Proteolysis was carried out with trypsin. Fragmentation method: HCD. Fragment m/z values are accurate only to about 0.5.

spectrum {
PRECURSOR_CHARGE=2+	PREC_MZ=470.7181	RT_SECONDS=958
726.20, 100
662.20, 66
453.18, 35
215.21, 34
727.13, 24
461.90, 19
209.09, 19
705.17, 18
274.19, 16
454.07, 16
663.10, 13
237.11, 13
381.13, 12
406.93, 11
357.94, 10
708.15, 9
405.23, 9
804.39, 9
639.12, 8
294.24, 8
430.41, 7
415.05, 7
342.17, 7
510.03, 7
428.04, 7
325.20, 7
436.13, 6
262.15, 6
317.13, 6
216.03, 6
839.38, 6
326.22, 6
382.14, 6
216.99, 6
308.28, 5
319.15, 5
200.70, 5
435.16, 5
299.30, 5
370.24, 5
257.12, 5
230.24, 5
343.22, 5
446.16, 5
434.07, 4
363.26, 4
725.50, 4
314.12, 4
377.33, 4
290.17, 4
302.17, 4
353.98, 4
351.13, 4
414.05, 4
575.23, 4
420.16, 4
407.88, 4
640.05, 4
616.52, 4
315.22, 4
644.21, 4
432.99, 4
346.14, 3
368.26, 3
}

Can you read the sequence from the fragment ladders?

With a charge of 2+, the precursor at m/z 470.7181 amounts to 939.422 Da as a neutral molecule.

We read the y series from the C-terminus, starting from water plus a proton (19.018):
y2 294.24: +275.22 = possibly C(+57.02) + D, or F + K/Q, or K/Q + M(+15.99)
y3 381.13: +86.89 = S
y5 639.12: +257.99 = perhaps E + E
y6 726.20: +87.08 = S
y7 839.38: +113.18 = L/I
From the end of the y ladder to the whole peptide (MH+): 101.05 = T

b series from the N-terminal end, starting value H+ (1.007):
b2 215.21: +214.20 = possibly D + V, or L/I + T
b3 302.17: +86.96 = S

Sequence with mass gaps: TLS[gap 257.99]S[gap 275.22]. L is written for L/I.

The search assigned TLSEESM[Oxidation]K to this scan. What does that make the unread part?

257.99 = EE (calculated 258.085)
275.22 = M[Oxidation]K (calculated 275.130)
Total: 939.422 Da calculated, 939.422 Da from the precursor.

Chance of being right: 0.99
Marked peaks:
m/z 294.24: y2
m/z 381.13: y3
m/z 639.12: y5
m/z 726.20: y6
m/z 839.38: y7
m/z 215.21: b2
m/z 302.17: b3
m/z 708.15: y6-H2O
m/z 274.19: a3
m/z 461.90: precursor-H2O 2+
m/z 640.05: y5 13C
m/z 727.13: y6 13C